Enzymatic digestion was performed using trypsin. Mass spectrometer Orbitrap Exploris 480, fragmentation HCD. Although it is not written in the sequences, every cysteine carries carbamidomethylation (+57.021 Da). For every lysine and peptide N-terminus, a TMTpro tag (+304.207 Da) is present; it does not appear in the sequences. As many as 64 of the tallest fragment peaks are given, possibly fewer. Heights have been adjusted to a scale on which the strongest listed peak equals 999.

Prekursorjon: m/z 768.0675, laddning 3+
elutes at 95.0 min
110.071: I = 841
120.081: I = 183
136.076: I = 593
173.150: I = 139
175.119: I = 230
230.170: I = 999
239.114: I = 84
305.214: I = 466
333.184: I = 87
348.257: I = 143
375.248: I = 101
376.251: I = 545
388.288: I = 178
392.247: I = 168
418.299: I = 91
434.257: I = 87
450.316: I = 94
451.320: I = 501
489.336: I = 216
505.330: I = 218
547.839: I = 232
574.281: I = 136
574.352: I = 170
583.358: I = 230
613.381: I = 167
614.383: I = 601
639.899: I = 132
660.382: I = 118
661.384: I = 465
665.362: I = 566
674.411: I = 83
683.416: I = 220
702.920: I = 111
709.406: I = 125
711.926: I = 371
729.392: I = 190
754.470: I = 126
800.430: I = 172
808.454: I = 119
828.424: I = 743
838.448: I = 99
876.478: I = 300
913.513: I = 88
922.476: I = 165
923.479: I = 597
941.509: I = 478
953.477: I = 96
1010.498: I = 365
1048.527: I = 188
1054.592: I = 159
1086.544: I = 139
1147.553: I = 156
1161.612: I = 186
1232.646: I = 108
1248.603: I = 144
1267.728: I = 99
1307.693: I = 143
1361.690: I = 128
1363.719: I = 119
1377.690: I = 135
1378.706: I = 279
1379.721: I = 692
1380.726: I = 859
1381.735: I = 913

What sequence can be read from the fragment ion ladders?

Precursor m/z 768.0675 at 3+ works out to 2301.181 Da neutral mass.

With water plus a proton (19.018) as the starting point, the y ladder from the C-terminus reads:
y? 709.406: +690.388 = an open gap
y? 838.448: +129.042 = E
y? 953.477: +115.029 = D
y? 1010.498: +57.021 = G
y? 1147.553: +137.055 = H
y? 1248.603: +101.050 = T
y? 1361.690: +113.087 = L/I
Step from the final y ion to the whole peptide (MH+): 940.50 = an open gap

Here is the b series, read from the N-terminus and starting from a proton (1.007):
b1 392.247: +391.240 = S with the terminal +304.21
b2 505.330: +113.083 = L/I
b3 665.362: +160.032 = C(+57.02)
b4 828.424: +163.062 = Y
b5 941.509: +113.085 = L/I
b6 1054.592: +113.083 = L/I

These steps get as far as SLCYLLTHGDE[gap 690.388], leaving the gaps open. Any L could be I.

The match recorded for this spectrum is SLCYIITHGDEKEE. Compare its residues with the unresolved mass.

The gap of 690.388 is K[TMTpro]EE, calculated 690.387.
The peptide's calculated mass is 2301.181 Da.

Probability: 99%
What each peak is: imm. H at 110.071, imm. Y at 136.076, cleaved tag at 305.214, b1 at 392.247, b2 at 505.330, y7++ at 574.281, b3 at 665.362, y3 at 709.406, a4 at 800.430, b4 at 828.424, y4 at 838.448, a5 at 913.513, b5 at 941.509, y5 at 953.477, y6 at 1010.498, b6 at 1054.592, y7 at 1147.553, y8 at 1248.603, y9 at 1361.690
Likely interfering peptide: ALGDFDYK, charge 2, m/z 768.93; its peaks: y1 at 451.320, b2 at 489.336, y2 at 614.383, b4 at 661.384, b5 at 808.454, y4 at 876.478, b6 at 923.479, y6 at 1048.527, b7 at 1086.544, y7 at 1161.612